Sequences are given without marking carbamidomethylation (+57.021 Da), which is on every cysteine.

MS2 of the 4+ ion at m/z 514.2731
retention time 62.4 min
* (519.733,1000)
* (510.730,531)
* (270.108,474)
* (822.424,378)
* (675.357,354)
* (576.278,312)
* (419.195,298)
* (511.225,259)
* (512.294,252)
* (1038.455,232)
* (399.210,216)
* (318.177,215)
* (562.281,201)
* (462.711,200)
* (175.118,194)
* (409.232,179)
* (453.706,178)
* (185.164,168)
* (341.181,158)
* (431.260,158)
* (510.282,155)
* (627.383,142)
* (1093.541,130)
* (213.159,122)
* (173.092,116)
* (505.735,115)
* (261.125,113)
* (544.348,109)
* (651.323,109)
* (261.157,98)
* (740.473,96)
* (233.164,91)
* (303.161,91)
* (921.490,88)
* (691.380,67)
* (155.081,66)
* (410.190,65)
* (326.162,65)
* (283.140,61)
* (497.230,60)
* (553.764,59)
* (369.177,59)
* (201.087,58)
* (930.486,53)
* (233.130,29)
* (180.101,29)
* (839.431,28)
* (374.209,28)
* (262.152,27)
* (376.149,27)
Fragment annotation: y2+ +NK (261.16), y3+ +G (318.18), y4+ +I (431.26), y5+ +L (544.35), y6+ +M[+15.9949] (691.38), b5+ (651.32), b5++ (326.16), b7++ +AD (419.20), b8++ +S (462.71), b9+ +N (1038.46), b9++ (519.73), b10++ +I (576.28), y6-CH4SO+ (627.38), b4-NH3+ (497.23), b7-H2O++ (410.19), b8-H2O++ (453.71), b9-H2O++ (510.73), b9-NH3++ (511.23), internal IV-CO (185.16), internal IV (213.16), internal IM[+15.9949]-CO (233.13), internal IM[+15.9949] (261.13), internal IM[+15.9949]L (374.21)
Peptide matches:
  ELRDHADSNIVIM[+15.9949]LIGNK	99%
Mods: oxidation on M13 | Formula: C87H148N26O29S | Theoretical neutral mass: 2053.0626 Da | Precursor mass error: +0.3 ppm | Matched intensity: 55% | Precursor neutral mass: 2053.063 Da | Order not fixed by the main ion series: E1-H5, A6-D7, V11-I12, N17-K18
Apparently also in the isolation window: EAFPGDVFYLHSR (3+, m/z 513.25): y1+ (175.12), b2+ (201.09), y2+ (262.15), y3+ (399.21), y4+ (512.29), y5+ (675.36), y6+ (822.42), y7+ (921.49), y9+ (1093.54)

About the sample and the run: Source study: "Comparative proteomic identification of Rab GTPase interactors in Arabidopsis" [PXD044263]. The sample was obtained from Arabidopsis thaliana. Experimental condition: strain: Col-0; material: roots; treatment: naphthyl acetic acid; dose: 5 µM; time: 3 days after treatment (17 days growth); medium: 0.3x Murashige and Skoog, 1% sucrose, liquid; extract: anti-GFP co-immunoprecipitation of crosslinked microsomes. For digestion, trypsin was used. The data come from Q Exactive.